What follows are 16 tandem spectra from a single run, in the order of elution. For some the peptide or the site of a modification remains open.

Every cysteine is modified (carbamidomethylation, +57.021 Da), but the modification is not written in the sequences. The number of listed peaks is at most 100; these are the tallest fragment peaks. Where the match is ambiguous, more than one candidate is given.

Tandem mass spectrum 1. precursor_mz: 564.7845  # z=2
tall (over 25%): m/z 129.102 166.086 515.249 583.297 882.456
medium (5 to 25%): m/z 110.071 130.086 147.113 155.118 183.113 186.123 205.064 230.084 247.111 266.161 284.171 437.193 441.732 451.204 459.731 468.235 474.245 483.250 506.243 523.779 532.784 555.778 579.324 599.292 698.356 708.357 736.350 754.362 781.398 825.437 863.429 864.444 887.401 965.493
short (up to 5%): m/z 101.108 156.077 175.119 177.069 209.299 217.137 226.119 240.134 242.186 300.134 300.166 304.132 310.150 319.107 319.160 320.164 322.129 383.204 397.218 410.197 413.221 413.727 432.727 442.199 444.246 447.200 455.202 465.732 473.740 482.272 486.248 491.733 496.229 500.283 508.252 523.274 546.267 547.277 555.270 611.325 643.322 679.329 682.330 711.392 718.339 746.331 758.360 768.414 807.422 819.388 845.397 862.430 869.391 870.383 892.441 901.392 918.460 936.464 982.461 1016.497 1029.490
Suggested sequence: VM(+15.99)GGGKPW(+15.99)HK (prob. 75%)
Peak annotations:
imm. K: 101.108
imm. H: 110.071
y1-18: 129.102
y1-17: 130.086
y1: 147.113
b2-64: 183.113
b3-64: 240.134
b2: 247.111
y2-18: 266.161
y2: 284.171
int GGGK: 300.166
b3: 304.132
int M(+15.99)GGG: 319.107
y7^2: 413.221
int PW(+15.99)H: 437.193
y8^2: 441.732
y3-18: 468.235
b6-64: 482.272
y9-64^2: 483.250
y3: 486.248
b9^2: 491.733
y9^2: 515.249
parent-64^2: 532.784
b6: 546.267
parent-18^2: 555.778
b7-64: 579.324
y4: 583.297
b7: 643.322
y5: 711.392
y6: 768.414
b8-64: 781.398
y7: 825.437
b8: 845.397
y8: 882.456
b9-64: 918.460
y9-64: 965.493
b9: 982.461
y9: 1029.490

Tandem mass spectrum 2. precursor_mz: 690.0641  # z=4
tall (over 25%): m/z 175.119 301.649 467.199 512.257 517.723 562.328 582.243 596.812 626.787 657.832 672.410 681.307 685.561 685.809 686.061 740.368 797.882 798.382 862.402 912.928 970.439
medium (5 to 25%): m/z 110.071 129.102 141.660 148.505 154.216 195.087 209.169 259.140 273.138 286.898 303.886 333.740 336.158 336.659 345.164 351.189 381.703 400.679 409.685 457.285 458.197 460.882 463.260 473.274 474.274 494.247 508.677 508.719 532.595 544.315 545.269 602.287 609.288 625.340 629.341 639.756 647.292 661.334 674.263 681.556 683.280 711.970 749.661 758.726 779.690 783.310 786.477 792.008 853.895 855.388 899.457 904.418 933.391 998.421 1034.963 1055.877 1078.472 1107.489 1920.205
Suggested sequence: GHRGHGSEDTEDSAEHRHHLP(+15.99)SHR (prob. 45%); GHRGHGSEDTEDSAEHRHHLPSH(+15.99)R (prob. 30%)
Peak annotations under the best match:
imm. H: 110.071
y1: 175.119
b2: 195.087
b5^2: 273.138
b6^2: 301.649
b7-18^2: 336.158
b7^2: 345.164
b3: 351.189
y6^2: 381.703
b8-18^2: 400.679
b8^2: 409.685
b9-18^2: 458.197
b9^2: 467.199
y4-18: 494.247
b10-18^2: 508.719
y4: 512.257
b10^2: 517.723
b5: 545.269
b11^2: 582.243
y9^2: 596.812
b6: 602.287
y5: 625.340
b12^2: 639.756
y16^3: 647.292
y10^2: 661.334
b13-18^2: 674.263
parent-18^4: 685.561
parent-17^4: 685.809
parent-17^4 13C: 686.061
y12^2: 740.368
b15^2: 783.310
y13^2: 797.882
y13^2 13C: 798.382
y14-17^2: 853.895
y14^2: 862.402
y7: 899.457
y15-17^2: 904.418
y15^2: 912.928
b9: 933.391
y16^2: 970.439
b18^2: 998.421
y17^2: 1034.963
y18^2: 1078.472

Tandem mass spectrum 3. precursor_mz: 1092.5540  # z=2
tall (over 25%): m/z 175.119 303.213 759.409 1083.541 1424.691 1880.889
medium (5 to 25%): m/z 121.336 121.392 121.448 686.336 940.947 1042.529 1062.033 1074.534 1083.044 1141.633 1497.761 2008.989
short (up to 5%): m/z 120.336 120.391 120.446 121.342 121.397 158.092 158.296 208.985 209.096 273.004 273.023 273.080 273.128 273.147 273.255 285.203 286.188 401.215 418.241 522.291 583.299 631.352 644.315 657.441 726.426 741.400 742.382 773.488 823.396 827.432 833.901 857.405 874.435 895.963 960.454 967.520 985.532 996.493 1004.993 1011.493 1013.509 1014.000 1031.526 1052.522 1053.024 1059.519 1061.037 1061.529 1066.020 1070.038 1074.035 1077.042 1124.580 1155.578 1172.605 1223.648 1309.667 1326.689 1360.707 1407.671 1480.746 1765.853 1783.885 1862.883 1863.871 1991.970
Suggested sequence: GTFSHRHHVLHDQNVDKR isolated at M+1 (prob. 99%)
Monoisotopic mass: 2182.0893 Da
Organism: Homo sapiens
Peak annotations:
y1-17: 158.092
y1: 175.119
y2-18: 285.203
y2-17: 286.188
y2: 303.213
y3-17: 401.215
y3: 418.241
y5: 631.352
b6: 686.336
y6-18: 741.400
y6-17: 742.382
y6: 759.409
b7: 823.396
y13^2: 827.432
b14^2: 833.901
y7-17: 857.405
y7: 874.435
y14^2: 895.963
b16^2: 940.947
b8: 960.454
b17^2: 1004.993
y8: 1011.493
a9: 1031.526
b9: 1059.519
parent-18^2: 1083.044
parent-17^2: 1083.541
y9: 1124.580
b10-17: 1155.578
b10: 1172.605
y10: 1223.648
b11: 1309.667
y11: 1360.707
b12-17: 1407.671
b12: 1424.691
y12-17: 1480.746
y12: 1497.761
b15: 1765.853
b16-18: 1862.883
b16-17: 1863.871
b16: 1880.889
b17-17: 1991.970
b17: 2008.989

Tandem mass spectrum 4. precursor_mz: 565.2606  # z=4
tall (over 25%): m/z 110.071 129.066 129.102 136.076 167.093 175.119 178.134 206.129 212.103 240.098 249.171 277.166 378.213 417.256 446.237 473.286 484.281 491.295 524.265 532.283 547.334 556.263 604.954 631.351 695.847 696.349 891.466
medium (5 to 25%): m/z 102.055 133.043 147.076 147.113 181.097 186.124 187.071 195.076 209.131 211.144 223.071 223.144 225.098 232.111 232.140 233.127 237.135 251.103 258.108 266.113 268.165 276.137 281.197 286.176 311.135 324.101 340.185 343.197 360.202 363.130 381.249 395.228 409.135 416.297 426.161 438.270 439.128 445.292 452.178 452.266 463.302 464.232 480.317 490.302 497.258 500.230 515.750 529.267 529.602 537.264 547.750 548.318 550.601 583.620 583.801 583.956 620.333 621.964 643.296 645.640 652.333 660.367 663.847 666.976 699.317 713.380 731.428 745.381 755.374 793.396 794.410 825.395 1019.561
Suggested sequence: EQADYCVSHM(+15.99)KPYVDGKGR isolated at M+2 (prob. 99%)
Monoisotopic mass: 2255.0099 Da
Organism: Homo sapiens
Peak annotations:
a1: 102.055
imm. H: 110.071
imm. C(cam): 133.043
imm. Y: 136.076
y1: 175.119
y4^2: 209.131
y2: 232.140
b2-18: 240.098
b2: 258.108
b3-18: 311.135
y4: 417.256
b4-18: 426.161
int DYC: 439.128
y8^2: 446.237
y12^3: 464.232
y13^3: 497.258
int SHM(+15.99)K: 500.230
y5: 532.283
y14^3: 550.601
y10^2: 583.801
y15^3: 604.954
y11-64^2: 620.333
y6: 631.351
y16^3: 643.296
y11^2: 652.333
y12-64^2: 663.847
y17^3: 666.976
y12^2: 695.847
y12^2 13C: 696.349
y13-64^2: 713.380
y13^2: 745.381
y14-64^2: 793.396
y7: 794.410
y14^2: 825.395
y8: 891.466
y9: 1019.561

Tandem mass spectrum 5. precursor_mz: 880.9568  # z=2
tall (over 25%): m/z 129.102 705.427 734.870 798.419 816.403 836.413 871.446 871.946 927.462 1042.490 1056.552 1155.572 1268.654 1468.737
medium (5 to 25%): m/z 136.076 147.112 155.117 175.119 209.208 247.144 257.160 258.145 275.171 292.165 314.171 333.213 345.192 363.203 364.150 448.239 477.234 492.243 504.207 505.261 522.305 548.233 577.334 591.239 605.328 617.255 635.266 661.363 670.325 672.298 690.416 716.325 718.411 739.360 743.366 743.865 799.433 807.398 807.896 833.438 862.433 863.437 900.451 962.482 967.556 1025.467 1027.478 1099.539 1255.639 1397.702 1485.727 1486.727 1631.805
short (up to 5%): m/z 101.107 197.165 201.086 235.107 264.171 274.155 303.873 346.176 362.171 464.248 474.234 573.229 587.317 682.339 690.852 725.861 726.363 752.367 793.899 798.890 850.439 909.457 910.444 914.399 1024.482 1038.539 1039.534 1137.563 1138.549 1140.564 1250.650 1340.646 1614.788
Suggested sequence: KYAELLDEHRTEQK isolated at M+1 (prob. 99%)
Monoisotopic mass: 1758.8901 Da
Organism: Homo sapiens
Peak annotations:
a1: 101.107
y1-18: 129.102
imm. Y: 136.076
y1: 147.112
int AE: 201.086
int YA: 235.107
y2-18: 257.160
y2-17: 258.145
a2: 264.171
b2-18: 274.155
y2: 275.171
b2: 292.165
int AEL: 314.171
b3-18: 345.192
b3-17: 346.176
b3: 363.203
int YAE: 364.150
a4: 464.248
b4-18: 474.234
int YAEL: 477.234
b4: 492.243
y4: 505.261
a5: 577.334
b5-18: 587.317
b5: 605.328
y5: 661.363
a6: 690.416
b6: 718.411
y12-18^2: 725.861
y12-17^2: 726.363
y12^2: 734.870
b12^2: 743.366
b12^2 13C: 743.865
y6: 798.419
b13-17^2: 798.890
b13^2: 807.398
y13-17^2: 807.896
y13^2: 816.403
b7: 833.438
parent-18^2: 871.446
parent-18^2 13C: 871.946
y7-18: 909.457
y7: 927.462
b8: 962.482
y8-18: 1024.482
y8-17: 1025.467
y8: 1042.490
b9: 1099.539
y9-18: 1137.563
y9-17: 1138.549
y9: 1155.572
y10-18: 1250.650
b10: 1255.639
y10: 1268.654
y11: 1397.702
y12: 1468.737
b12: 1485.727
b12 13C: 1486.727
y13: 1631.805

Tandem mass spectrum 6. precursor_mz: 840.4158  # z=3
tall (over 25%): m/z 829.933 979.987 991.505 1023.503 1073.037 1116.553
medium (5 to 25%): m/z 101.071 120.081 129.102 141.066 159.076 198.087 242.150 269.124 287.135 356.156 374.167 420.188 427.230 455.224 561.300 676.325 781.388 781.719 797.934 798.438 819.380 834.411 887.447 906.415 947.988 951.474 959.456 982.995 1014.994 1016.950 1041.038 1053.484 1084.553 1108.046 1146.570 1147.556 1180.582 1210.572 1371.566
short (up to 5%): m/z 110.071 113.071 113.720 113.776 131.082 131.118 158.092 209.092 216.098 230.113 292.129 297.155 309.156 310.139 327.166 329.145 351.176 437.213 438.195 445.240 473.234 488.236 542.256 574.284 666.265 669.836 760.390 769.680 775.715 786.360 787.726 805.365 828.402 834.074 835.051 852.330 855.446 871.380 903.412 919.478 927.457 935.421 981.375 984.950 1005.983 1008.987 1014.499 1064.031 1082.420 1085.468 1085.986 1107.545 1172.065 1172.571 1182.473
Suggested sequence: GTQSVSGQDGSSQRPTPTRIPM(+15.99)SK isolated at M+1 (prob. 85%)
Monoisotopic mass: 2517.2242 Da
Organism: Homo sapiens
Peak annotations:
imm. Q: 101.071
y1-18: 129.102
a2: 131.082
b2-18: 141.066
b2: 159.076
int QS-18: 198.087
int QS: 216.098
int TQ: 230.113
b3-18: 269.124
b3: 287.135
b4-18: 356.156
b4: 374.167
a5: 445.240
b5-18: 455.224
b5: 473.234
b6-18: 542.256
y5-17: 574.284
y15-64^2: 797.934
y15-64^2 13C: 798.438
y15^2: 829.933
parent-18^3: 834.074
parent-17^3: 834.411
y16-64^2: 855.446
y16^2: 887.447
y17-64^2: 919.478
y18-64^2: 947.988
y17^2: 951.474
y18^2: 979.987
y19-64^2: 991.505
y19-18^2: 1014.499
y19-17^2: 1014.994
y19^2: 1023.503
y20-64^2: 1041.038
y20-18^2: 1064.031
y20^2: 1073.037
y21-64^2: 1084.553
y21-18^2: 1107.545
y21-17^2: 1108.046
y21^2: 1116.553
y22-17^2: 1172.065
y22-17^2 13C: 1172.571
y22^2: 1180.582

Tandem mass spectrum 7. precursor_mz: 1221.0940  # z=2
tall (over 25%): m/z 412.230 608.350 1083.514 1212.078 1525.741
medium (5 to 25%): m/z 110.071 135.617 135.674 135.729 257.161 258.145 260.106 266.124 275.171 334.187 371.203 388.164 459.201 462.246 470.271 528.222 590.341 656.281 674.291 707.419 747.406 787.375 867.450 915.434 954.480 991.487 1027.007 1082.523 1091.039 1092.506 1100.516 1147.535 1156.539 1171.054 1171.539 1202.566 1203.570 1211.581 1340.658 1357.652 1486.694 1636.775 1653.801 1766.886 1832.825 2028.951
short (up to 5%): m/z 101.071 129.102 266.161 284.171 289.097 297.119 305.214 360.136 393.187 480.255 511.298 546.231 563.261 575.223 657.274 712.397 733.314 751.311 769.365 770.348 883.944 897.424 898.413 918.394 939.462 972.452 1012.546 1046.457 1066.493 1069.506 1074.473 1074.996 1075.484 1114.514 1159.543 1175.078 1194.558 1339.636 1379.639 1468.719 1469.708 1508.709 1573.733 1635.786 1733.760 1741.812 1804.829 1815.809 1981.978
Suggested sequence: VCQASQLQGQKEESCVPVHQK isolated at M+1 (prob. 99%)
Monoisotopic mass: 2439.1635 Da
Organism: Homo sapiens
Peak annotations:
imm. Q: 101.071
imm. H: 110.071
y1-18: 129.102
y2-18: 257.161
y2-17: 258.145
b2: 260.106
int HQ: 266.124
y2: 275.171
int CQ: 289.097
int PVH: 334.187
int CQA: 360.136
b3: 388.164
y3: 412.230
b4: 459.201
int PVHQ: 462.246
y4: 511.298
b5-18: 528.222
b5: 546.231
y5: 608.350
b6-18: 656.281
b6: 674.291
y6: 707.419
b7-18: 769.365
b7-17: 770.348
b7: 787.375
y7: 867.450
y15^2: 883.944
b8-18: 897.424
b8-17: 898.413
b8: 915.434
y16-17^2: 939.462
y8: 954.480
b9: 972.452
y17^2: 991.487
y18^2: 1027.007
y9-17: 1066.493
b19-17^2: 1074.996
y9: 1083.514
y19^2: 1091.039
b10: 1100.516
b20^2: 1147.535
y20^2: 1171.054
y10-18: 1194.558
parent-18^2: 1211.581
parent-17^2: 1212.078
b12-18: 1339.636
y11: 1340.658
b12: 1357.652
y12: 1468.719
b13: 1486.694
y13-17: 1508.709
y13: 1525.741
b14: 1573.733
y14-18: 1635.786
y14-17: 1636.775
y14: 1653.801
b15: 1733.760
y15: 1766.886
a16: 1804.829
b16-17: 1815.809
b16: 1832.825
y17: 1981.978
b18: 2028.951

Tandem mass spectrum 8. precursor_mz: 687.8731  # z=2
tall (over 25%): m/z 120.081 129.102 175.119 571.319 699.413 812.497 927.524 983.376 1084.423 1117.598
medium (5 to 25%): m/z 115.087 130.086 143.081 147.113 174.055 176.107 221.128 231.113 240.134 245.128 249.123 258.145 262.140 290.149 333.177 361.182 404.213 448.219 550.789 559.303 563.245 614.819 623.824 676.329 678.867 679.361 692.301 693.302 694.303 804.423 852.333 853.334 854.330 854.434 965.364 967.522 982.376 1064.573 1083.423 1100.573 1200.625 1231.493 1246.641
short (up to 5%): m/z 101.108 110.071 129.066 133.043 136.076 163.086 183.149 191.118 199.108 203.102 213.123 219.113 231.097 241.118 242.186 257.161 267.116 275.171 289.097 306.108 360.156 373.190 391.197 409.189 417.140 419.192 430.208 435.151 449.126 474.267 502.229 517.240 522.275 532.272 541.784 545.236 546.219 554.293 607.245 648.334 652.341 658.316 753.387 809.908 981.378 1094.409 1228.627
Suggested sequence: KEW(+3.99)DLKPIADR (prob. 90%)
Monoisotopic mass: 1373.7303 Da
Organism: Homo sapiens
Peak annotations:
a1: 101.108
y1: 175.119
b2-18: 240.134
b2-17: 241.118
int LK: 242.186
b2: 258.145
y2: 290.149
int W(+3.99)D: 306.108
y3: 361.182
int EW(+3.99)D-18: 417.140
int W(+3.99)DL: 419.192
b3-18: 430.208
int EW(+3.99)D: 435.151
b3: 448.219
y4: 474.267
b4-18: 545.236
b4-17: 546.219
y9-17^2: 550.789
y5-17: 554.293
y9^2: 559.303
b4: 563.245
y5: 571.319
y10-18^2: 614.819
y10^2: 623.824
a5: 648.334
b5-18: 658.316
b5: 676.329
parent-18^2: 678.867
parent-17^2: 679.361
y6: 699.413
b6: 804.423
y7: 812.497
y8: 927.524
y9-17: 1100.573
y9: 1117.598
b10: 1200.625
y10-18: 1228.627
y10: 1246.641

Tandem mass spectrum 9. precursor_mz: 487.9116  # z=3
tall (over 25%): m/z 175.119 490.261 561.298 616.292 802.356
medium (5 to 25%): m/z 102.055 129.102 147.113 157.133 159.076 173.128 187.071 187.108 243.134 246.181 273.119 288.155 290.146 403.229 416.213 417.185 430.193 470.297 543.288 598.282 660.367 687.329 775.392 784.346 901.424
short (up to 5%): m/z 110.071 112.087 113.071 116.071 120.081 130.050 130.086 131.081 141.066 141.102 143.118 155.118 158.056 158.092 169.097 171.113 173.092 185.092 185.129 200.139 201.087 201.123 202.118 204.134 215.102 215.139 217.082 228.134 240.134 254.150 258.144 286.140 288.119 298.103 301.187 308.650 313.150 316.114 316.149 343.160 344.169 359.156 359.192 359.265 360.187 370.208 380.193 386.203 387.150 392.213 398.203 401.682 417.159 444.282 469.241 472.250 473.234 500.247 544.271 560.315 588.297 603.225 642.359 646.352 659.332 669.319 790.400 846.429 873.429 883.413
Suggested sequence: KATDAEADVASLN(+0.98)R (prob. 99%)
Monoisotopic mass: 1460.7107 Da
Peak annotations:
imm. E: 102.055
imm. R-17: 112.087
int AS-28: 131.081
int AS-18: 141.066
int VA-28: 143.118
y1-17: 158.092
int AS: 159.076
int VA: 171.113
int AT: 173.092
int SL-28: 173.128
y1: 175.119
int DA: 187.071
int DV-28: 187.108
b2: 200.139
int AE: 201.087
int SL: 201.123
y3^2: 202.118
int DV: 215.102
int TD: 217.082
int VAS-18: 240.134
int VAS: 258.144
y2-17: 273.119
int ADV: 286.140
int ATD: 288.119
y2: 290.146
int DAE-18: 298.103
b3: 301.187
b6^2: 308.650
int DAE: 316.114
int SLN(+0.98): 316.149
b7^2: 344.169
int ATDA: 359.156
y3-17: 386.203
int DAEA: 387.150
b4-18: 398.203
b8^2: 401.682
y3: 403.229
b4: 416.213
int TDAE: 417.159
b5-18: 469.241
y4-18: 472.250
y4-17: 473.234
y4: 490.261
y5-18: 543.288
y5-17: 544.271
y5: 561.298
a6: 588.297
b6-18: 598.282
b6: 616.292
y6-18: 642.359
a7: 659.332
y6: 660.367
b7-18: 669.319
b7: 687.329
y7: 775.392
b8-18: 784.346
b8: 802.356
y8: 846.429
a9: 873.429
b9-18: 883.413
b9: 901.424

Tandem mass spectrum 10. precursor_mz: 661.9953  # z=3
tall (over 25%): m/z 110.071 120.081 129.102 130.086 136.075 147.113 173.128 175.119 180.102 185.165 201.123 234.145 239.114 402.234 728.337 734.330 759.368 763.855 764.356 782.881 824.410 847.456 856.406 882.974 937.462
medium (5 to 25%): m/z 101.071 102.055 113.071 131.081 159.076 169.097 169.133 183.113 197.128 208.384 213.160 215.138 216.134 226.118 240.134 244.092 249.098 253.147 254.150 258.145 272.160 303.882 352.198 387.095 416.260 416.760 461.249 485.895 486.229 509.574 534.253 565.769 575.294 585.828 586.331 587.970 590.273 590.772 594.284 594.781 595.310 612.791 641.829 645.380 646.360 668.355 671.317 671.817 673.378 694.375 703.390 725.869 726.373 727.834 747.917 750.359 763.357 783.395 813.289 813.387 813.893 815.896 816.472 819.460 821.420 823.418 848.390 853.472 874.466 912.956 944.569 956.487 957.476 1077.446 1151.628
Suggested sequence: ASLM(+15.99)NDDFEKIKNWQK isolated at M+1 (prob. 99%)
Monoisotopic mass: 1981.9568 Da
Organism: Homo sapiens
Peak annotations:
imm. Q: 101.071
imm. E: 102.055
imm. F: 120.081
y1-18: 129.102
y1-17: 130.086
a2: 131.081
y1: 147.113
b2: 159.076
b3-18: 254.150
y2-17: 258.145
b3: 272.160
y5^2: 352.198
y3: 461.249
y4: 575.294
y10^2: 668.355
y5: 703.390
y11^2: 725.869
y11^2 13C: 726.373
y6: 816.472
y13-64^2: 824.410
y13^2: 856.406
y14^2: 912.956
y7: 944.569

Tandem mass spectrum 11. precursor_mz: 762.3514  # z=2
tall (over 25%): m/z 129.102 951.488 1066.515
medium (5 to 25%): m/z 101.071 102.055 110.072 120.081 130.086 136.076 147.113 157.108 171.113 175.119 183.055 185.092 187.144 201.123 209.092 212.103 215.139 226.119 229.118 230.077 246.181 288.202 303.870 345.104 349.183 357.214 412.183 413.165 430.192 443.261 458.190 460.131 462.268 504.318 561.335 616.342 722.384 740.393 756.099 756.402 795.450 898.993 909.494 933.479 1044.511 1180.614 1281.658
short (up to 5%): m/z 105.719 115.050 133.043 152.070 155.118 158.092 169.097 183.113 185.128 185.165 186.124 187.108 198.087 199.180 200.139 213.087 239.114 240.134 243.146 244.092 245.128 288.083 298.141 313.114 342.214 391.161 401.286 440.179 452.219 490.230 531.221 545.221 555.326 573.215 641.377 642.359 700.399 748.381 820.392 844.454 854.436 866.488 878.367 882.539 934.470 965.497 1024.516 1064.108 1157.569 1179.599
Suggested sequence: no confident match

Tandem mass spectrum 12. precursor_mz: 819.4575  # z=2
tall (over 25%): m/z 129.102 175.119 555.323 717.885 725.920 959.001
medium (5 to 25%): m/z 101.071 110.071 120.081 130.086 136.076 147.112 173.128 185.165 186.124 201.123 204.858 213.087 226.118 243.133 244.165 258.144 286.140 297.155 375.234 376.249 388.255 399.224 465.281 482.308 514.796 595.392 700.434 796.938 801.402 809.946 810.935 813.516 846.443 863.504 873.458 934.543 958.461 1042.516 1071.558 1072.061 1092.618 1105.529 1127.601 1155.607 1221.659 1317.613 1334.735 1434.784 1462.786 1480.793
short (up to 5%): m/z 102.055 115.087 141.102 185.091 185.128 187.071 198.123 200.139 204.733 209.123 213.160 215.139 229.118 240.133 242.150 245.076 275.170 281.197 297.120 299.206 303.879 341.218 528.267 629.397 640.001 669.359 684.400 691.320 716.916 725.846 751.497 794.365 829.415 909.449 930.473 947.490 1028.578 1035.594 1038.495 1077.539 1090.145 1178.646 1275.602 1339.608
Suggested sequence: ADVLEGTAERLPPIR isolated at M+1 (prob. 99%)
Monoisotopic mass: 1635.8944 Da
Organism: Homo sapiens
Peak annotations:
imm. E: 102.055
y1: 175.119
int VL-28: 185.165
b2: 187.071
int VL: 213.160
int LE-28: 215.139
int LE: 243.133
a3: 258.144
b3: 286.140
b4: 399.224
y4-17: 465.281
y4: 482.308
b5: 528.267
y10^2: 555.323
y5: 595.392
y13-18^2: 716.916
y13^2: 725.920
y6: 751.497
parent-18^2: 809.946
y7-17: 863.504
y8-17: 934.543
y9-17: 1035.594
b10: 1042.516
y10-17: 1092.618
a11: 1127.601
b11: 1155.607
y11-17: 1221.659
y12-17: 1334.735
b14: 1462.786

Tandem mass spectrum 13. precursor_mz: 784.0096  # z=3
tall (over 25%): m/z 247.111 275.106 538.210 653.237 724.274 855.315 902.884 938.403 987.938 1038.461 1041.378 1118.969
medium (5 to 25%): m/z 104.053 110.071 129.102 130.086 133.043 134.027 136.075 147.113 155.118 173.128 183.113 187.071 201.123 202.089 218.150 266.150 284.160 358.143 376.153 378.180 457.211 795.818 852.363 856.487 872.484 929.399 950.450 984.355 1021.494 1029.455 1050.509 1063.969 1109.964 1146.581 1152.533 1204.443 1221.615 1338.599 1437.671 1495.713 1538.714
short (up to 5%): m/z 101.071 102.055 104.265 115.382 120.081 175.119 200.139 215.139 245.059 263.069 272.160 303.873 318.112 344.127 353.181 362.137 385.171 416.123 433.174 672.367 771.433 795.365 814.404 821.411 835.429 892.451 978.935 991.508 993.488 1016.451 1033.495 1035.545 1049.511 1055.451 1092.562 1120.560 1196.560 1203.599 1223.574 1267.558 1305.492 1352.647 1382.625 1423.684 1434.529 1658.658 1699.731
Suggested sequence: unknown

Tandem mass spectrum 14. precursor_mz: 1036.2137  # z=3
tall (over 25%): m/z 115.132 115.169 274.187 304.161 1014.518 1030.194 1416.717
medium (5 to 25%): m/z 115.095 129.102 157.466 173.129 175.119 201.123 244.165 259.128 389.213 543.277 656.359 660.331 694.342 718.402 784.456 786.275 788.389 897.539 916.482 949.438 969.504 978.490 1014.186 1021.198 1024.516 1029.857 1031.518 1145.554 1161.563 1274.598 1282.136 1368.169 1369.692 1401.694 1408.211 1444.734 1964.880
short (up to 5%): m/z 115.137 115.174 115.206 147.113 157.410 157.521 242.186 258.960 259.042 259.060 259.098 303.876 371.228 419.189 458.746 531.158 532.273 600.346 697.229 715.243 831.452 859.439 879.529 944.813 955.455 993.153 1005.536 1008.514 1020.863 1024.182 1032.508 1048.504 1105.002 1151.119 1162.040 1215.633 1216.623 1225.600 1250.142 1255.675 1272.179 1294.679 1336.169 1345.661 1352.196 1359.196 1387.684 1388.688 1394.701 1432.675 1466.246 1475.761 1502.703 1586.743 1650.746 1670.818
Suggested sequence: TVGQCLETTAQRVPEREALVVLHEDVR isolated at M+1 (prob. 85%)
Monoisotopic mass: 3104.6037 Da
Organism: Homo sapiens
Peak annotations:
a2: 173.129
y1: 175.119
b2: 201.123
y2: 274.187
y3: 389.213
y12^2: 718.402
y14^2: 831.452
b17^2: 978.490
parent-18^3: 1029.857
parent-17^3: 1030.194
y20-17^2: 1151.119
y21-17^2: 1215.633
y22-17^2: 1272.179
b23^2: 1294.679
b12: 1345.661
y23-17^2: 1352.196
b24^2: 1359.196
b25-17^2: 1408.211
b25^2: 1416.717
b13: 1444.734
b26^2: 1466.246
b15: 1670.818

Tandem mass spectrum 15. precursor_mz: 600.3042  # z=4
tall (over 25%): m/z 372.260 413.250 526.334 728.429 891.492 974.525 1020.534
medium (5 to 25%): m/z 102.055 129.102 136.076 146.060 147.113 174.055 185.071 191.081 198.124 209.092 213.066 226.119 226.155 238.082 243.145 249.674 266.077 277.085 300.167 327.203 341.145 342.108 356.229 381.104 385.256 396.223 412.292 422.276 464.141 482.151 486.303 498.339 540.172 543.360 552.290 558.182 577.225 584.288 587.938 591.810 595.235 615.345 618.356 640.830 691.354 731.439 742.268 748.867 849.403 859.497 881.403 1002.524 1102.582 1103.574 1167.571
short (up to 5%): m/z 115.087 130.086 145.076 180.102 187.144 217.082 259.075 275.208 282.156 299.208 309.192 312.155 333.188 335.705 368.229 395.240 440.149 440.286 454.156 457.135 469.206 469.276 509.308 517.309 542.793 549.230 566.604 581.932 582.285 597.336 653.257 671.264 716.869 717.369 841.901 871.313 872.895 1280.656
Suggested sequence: NKGITWGEETLM(+15.99)EYLENPKK isolated at M+2 (prob. 99%)
Monoisotopic mass: 2395.1730 Da
Organism: Bos taurus
Peak annotations:
imm. E: 102.055
y1-18: 129.102
y1-17: 130.086
imm. Y: 136.076
y1: 147.113
b4-18^2: 198.124
b2-17: 226.119
int PK: 226.155
b2: 243.145
int M(+15.99)E-18: 259.075
y2: 275.208
int M(+15.99)E: 277.085
b3-18: 282.156
int KGI: 299.208
b3: 300.167
int ENP: 341.145
y3: 372.260
a4: 385.256
b4-18: 395.240
b4-17: 396.223
b4: 413.250
int M(+15.99)EY: 440.149
y4-17: 469.276
y4: 486.303
y9-64^2: 552.290
y9^2: 584.288
y5-18: 597.336
y5: 615.345
y10^2: 640.830
y11^2: 691.354
y6: 728.429
y7: 891.492
y8-18: 1002.524
y8: 1020.534
y9-64: 1103.574
y9: 1167.571
y10: 1280.656

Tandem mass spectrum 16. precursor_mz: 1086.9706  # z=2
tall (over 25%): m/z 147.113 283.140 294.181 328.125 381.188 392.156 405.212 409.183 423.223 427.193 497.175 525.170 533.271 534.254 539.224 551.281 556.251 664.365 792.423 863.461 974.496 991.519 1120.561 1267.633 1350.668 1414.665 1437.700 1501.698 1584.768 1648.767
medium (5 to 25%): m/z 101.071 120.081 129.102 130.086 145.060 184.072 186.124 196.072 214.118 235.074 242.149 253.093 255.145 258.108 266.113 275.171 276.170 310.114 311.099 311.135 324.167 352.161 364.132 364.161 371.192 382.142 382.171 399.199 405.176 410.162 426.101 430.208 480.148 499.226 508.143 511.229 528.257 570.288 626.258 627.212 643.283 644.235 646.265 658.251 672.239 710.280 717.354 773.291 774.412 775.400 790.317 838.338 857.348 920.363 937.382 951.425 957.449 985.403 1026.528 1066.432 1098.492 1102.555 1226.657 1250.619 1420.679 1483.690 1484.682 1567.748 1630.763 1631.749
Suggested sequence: GSS(+79.97)NVFSM(+15.99)FEQAQIQEFK (prob. 90%); GS(+79.97)SNVFSM(+15.99)FEQAQIQEFK (prob. 10%)
Monoisotopic mass: 2171.9235 Da
Organism: Homo sapiens
Peak annotations under the best match:
imm. Q: 101.071
imm. F: 120.081
y1-18: 129.102
y1-17: 130.086
b2: 145.060
y1: 147.113
int NV-28: 186.124
int NV: 214.118
int SM(+15.99): 235.074
int QI: 242.149
int EQ: 258.108
y2-18: 276.170
y2: 294.181
b4-98: 328.125
int FSM(+15.99)-18: 364.132
int IQE: 371.192
int FSM(+15.99): 382.142
int FEQ: 405.176
y3-18: 405.212
y3: 423.223
b4: 426.101
b5-98: 427.193
a5: 497.175
b5-17: 508.143
b5: 525.170
y4-18: 533.271
y4-17: 534.254
y4: 551.281
y5: 664.365
b6: 672.239
y6-18: 774.412
y6-17: 775.400
y6: 792.423
y7: 863.461
y8-17: 974.496
y8: 991.519
y9-18: 1102.555
y9: 1120.561
y10: 1267.633
y11-64: 1350.668
y11: 1414.665
y12-64: 1437.700
y12-18: 1483.690
y12-17: 1484.682
y12: 1501.698
y13-64: 1584.768
y13-18: 1630.763
y13-17: 1631.749
y13: 1648.767

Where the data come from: The sample originates from Homo sapiens. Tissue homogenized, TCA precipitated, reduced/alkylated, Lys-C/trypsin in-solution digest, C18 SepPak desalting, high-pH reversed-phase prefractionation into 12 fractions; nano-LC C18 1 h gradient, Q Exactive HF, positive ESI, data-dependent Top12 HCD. Experimental condition: material: right atrium biopsy; clinical group: mitral valve regurgitation; fraction: 11. The protease used was trypsin. Method used for fragmentation: HCD.